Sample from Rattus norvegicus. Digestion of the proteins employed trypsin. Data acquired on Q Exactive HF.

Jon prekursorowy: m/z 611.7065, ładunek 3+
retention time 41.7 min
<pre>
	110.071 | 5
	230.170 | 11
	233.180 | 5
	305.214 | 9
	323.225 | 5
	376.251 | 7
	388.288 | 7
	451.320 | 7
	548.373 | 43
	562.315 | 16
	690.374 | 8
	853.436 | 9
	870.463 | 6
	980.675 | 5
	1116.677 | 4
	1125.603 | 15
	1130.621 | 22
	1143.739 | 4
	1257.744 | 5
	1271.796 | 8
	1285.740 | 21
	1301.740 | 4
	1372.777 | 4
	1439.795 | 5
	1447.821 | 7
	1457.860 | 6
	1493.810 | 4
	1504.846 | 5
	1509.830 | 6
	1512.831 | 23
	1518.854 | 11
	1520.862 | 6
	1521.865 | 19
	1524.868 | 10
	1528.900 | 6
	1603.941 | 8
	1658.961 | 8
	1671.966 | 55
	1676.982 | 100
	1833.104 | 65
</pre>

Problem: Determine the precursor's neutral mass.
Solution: A neutral mass of 1832.098 Da follows from (m/z − 1.00728) × 3.

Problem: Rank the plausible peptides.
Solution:
1. [+304.2071]-AADQYK[+304.2071]PK[+304.2071], probability 99%

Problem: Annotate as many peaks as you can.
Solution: 305.214 -> cleaved tag | 376.251 -> b1 | 451.320 -> y1 | 548.373 -> y2 | 562.315 -> b3 | 690.374 -> b4 | 853.436 -> b5 | 980.675 -> y3 | 1143.739 -> y4 | 1257.744 -> a6 | 1271.796 -> y5 | 1285.740 -> b6 | 1457.860 -> y7 | 1833.104 -> p

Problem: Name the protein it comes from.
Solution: Fatty acid synthase (Fasn, P12785), residues 2423 to 2430.

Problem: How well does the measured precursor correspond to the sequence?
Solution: The computed m/z is 611.7065; the error is therefore -0.1 ppm.

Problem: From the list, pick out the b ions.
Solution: b1, b3, b4, b5 and b6.

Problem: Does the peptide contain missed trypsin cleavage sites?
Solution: None were missed.